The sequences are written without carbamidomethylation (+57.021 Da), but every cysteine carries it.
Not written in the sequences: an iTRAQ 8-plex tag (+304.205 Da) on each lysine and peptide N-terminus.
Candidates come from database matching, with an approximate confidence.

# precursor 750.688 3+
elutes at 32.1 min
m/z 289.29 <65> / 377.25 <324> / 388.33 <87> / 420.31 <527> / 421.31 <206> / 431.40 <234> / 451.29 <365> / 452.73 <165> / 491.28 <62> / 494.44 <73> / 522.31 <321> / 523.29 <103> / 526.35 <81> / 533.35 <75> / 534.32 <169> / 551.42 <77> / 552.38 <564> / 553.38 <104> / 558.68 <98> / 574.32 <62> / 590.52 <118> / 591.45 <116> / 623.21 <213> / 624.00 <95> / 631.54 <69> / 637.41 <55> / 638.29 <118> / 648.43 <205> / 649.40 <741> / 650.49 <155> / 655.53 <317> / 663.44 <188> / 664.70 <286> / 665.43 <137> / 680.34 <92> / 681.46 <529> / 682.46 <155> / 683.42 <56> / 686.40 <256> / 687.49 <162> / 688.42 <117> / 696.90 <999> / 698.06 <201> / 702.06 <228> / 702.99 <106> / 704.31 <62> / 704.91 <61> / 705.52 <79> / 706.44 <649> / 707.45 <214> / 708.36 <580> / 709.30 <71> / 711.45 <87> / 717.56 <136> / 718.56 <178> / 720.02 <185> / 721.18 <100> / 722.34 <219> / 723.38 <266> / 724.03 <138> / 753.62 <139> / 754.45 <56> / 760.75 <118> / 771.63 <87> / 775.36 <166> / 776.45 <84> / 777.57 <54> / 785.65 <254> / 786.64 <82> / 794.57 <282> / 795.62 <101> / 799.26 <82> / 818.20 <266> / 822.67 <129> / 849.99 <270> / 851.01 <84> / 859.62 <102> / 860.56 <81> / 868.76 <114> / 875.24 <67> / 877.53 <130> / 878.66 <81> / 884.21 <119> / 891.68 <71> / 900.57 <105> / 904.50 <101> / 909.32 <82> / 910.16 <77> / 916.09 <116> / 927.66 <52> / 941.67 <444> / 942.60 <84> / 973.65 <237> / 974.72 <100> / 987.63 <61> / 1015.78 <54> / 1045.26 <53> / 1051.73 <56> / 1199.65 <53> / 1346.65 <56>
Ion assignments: none made
Putative IDs: none found

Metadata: The sample was sourced from Rattus rattus. Sample conditions: material: INS-1E insulinoma cells; strain: INS-1E. Proteolysis: trypsin. Instrument = LTQ Orbitrap Velos; fragmentation = CID. Fragment tolerance: 0.5 m/z.